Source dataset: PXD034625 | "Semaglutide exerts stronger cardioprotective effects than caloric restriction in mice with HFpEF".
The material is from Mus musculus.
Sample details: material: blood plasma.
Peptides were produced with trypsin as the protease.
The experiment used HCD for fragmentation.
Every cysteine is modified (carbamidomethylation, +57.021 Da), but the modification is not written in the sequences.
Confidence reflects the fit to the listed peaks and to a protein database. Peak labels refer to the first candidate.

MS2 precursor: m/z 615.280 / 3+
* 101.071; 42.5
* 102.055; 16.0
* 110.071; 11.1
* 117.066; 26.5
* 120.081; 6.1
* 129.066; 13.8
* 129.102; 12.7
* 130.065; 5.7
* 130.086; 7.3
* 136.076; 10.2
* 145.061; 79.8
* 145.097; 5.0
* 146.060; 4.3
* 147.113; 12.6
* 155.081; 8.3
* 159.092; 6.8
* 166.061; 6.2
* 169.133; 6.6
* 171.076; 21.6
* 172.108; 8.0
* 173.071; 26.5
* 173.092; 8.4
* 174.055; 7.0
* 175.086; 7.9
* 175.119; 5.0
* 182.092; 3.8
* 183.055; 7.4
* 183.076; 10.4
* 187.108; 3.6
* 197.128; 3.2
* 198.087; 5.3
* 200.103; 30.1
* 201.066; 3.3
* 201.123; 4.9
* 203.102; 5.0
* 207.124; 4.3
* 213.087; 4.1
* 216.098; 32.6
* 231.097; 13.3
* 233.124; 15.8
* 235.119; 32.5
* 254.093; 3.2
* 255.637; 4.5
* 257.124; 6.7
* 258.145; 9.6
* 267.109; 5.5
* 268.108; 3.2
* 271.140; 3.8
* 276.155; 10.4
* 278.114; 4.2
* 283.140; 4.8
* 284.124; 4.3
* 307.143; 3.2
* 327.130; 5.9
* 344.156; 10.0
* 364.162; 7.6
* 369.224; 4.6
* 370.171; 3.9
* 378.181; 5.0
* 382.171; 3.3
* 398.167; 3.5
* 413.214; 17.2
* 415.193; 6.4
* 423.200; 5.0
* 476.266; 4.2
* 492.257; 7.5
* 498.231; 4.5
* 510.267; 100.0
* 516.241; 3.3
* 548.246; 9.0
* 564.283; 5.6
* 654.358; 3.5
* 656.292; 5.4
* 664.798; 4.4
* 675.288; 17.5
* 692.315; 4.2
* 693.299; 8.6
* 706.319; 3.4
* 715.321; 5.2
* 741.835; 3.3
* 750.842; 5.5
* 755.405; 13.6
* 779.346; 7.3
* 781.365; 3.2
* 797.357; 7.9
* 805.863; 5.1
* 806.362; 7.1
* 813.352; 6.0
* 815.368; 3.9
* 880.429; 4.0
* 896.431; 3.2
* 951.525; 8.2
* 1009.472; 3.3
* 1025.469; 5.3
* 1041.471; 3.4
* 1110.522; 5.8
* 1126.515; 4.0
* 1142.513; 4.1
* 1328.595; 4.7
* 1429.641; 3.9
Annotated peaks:
- 147.113: y1 +K
- 276.155: y2 +E
- 413.214: y3 +H
- 510.267: y4 +P
- 255.637: y4++
- 1041.471: y8
- 1142.513: y9 +T
- 1328.595: y10 +W
- 664.798: y10++
- 1429.641: y11 +T
- 715.321: y11++
- 750.842: y12++ +A
- 145.061: b2 +SG
- 216.098: b3 +A
- 344.156: b4 +Q
- 415.193: b5 +A
- 516.241: b6 +T
- 129.102: y1-H2O
- 130.086: y1-NH3
- 258.145: y2-H2O
- 492.257: y4-H2O
- 656.292: y10-NH3++
- 706.319: y11-H2O++
- 741.835: y12-H2O++
- 805.863: y13-H2O++
- 806.362: y13-NH3++
- 198.087: b3-H2O
- 327.130: b4-NH3
- 398.167: b5-NH3
- 498.231: b6-H2O
- 117.066: a2
- 129.066: int. GA
- 145.097: int. AT-CO
- 155.081: int. AT-H2O
- 172.108: int. AQ-CO
- 173.092: int. AT
- 200.103: int. AQ
- 203.102: int. TE-CO
- 207.124: int. PH-CO
- 213.087: int. TE-H2O
- 231.097: int. TE
- 235.119: int. PH
- 257.124: int. GAQ
- 267.109: int. HE
- 271.140: int. AQA
- 364.162: int. PHE
- 101.071: immonium Q
- 102.055: immonium E
- 110.071: immonium H
- 159.092: immonium W
Likeliest peptide: SGAQATWTEESWPHEK, probability 75%